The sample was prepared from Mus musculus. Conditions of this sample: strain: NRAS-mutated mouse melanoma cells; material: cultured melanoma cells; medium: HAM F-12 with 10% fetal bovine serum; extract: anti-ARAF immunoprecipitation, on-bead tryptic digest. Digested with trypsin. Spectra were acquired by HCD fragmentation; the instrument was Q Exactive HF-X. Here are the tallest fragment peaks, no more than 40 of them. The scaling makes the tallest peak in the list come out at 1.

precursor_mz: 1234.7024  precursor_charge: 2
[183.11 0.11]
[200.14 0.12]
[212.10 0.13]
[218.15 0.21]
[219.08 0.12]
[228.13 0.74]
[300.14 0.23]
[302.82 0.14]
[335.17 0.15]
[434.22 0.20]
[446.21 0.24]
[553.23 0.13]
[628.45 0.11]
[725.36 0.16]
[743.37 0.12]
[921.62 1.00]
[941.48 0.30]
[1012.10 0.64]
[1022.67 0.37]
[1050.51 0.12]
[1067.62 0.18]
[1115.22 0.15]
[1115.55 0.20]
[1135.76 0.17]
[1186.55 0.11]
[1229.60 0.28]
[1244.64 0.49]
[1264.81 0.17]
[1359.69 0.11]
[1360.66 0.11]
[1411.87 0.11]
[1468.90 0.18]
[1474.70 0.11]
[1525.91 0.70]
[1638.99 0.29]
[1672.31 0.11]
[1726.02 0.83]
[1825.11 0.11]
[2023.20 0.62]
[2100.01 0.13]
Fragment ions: 628.45: y5, 921.62: y8, 1022.67: y9, 1135.76: y10, 1264.81: y11, 1411.87: y12, 1468.90: y13, 1525.91: y14, 1638.99: y15, 1726.02: y16, 1825.11: y17, 2023.20: y19, 1012.10: y19++, 219.08: b2, 446.21: b4, 743.37: b7, 1067.62: y20-NH3++, 300.14: b3-H2O, 725.36: b7-H2O, 200.14: int(VQ-CO), 228.13: int(VQ)
Peptide candidates:
1) MSVQPTVSLGGFEITPPVVLRLK - 99%
PTMs: none
Chemical formula: C113H190N28O31S
Calculated monoisotopic mass: 2467.3873 Da
Precursor error: +1.2 ppm
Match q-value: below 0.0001
Protein match: Nucleophosmin (Npm1, Q61937)
Position in protein: 81-103
Measured neutral mass: 2467.390 Da